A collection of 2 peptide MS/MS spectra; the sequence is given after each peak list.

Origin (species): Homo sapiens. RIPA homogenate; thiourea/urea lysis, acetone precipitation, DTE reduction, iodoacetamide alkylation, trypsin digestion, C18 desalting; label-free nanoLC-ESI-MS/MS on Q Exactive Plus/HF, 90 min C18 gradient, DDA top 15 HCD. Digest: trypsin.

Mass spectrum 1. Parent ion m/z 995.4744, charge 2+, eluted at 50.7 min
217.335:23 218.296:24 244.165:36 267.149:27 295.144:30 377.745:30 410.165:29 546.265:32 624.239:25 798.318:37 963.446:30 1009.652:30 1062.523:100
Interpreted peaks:
  244.165 y2
  267.149 a2
  295.144 b2
  410.165 b3
  546.265 y5
  1062.523 y11
Possible identities:
1) FFDSFGNLSSASAIMGNPK (confidence 90%)
Elemental formula: C89H132N22O28S | Residues the ladder does not order: S4-L8, S9-I14, M15-N17, P18-K19

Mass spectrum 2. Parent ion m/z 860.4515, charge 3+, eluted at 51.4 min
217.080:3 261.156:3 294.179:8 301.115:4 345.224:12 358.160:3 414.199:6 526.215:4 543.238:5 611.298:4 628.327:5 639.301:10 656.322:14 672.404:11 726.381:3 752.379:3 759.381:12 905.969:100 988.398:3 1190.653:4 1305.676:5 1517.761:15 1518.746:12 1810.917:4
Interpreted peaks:
  294.179 PPV internal
  301.115 DAN internal
  345.224 y3
  358.160 b3
  414.199 DANL internal
  526.215 b5-NH3
  543.238 b5
  628.327 a6
  639.301 b6-NH3
  656.322 b6
  672.404 y6
  752.379 b7-NH3
  759.381 y13^2
  905.969 y16^2
  1190.653 y10
  1305.676 y11
  1810.917 y16
Possible identities:
1) IEDANLIPPVPDDKFQDLVDAVR (confidence 90%)
Elemental formula: C115H183N29O38 | Residues the ladder does not order: I1-D3, A4-N5, P8-V10, P11-D12, K14-D17, L18-D20, A21-R23